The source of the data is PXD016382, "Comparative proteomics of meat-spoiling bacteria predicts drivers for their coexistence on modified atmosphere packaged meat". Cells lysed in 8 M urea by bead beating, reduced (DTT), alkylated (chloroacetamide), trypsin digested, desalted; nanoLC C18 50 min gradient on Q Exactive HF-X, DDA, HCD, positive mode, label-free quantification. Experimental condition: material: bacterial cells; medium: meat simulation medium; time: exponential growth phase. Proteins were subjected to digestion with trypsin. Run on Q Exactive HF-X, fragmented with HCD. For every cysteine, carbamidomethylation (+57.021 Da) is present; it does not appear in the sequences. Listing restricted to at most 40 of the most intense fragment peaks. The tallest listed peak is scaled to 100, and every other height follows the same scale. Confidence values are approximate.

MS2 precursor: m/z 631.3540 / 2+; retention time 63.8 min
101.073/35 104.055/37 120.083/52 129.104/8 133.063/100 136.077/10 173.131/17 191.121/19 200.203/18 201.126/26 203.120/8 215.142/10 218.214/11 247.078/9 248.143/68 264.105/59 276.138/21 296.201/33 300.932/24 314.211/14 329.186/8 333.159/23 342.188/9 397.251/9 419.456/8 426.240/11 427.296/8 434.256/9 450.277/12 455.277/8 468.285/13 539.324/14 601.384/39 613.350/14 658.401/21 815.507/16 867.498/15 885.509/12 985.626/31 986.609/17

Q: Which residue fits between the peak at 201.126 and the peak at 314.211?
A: Spacing 113.085 -> leucine or isoleucine (L/I), residue mass 113.084.

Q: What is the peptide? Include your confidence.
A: {"LSIITAAQSLMN": 0.99}

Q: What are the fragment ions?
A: 133.063 is y1, 264.105 is y2, 104.055 is imm M, 101.073 is imm Q, 296.201 is b3-H2O, 201.126 is b2, 173.131 is a2, 867.498 is b9-H2O, 314.211 is b3, 885.509 is b9, 247.078 is y2-NH3, 427.296 is b4, 329.186 is QSL internal

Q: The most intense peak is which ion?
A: m/z 133.063 is labelled y1, which refers to the last residue (N), charge 1+.

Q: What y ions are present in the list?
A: y1 and y2.

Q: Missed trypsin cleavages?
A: The peptide contains none.

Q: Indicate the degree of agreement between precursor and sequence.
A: The error is +14.8 ppm relative to the theoretical m/z of 631.3447.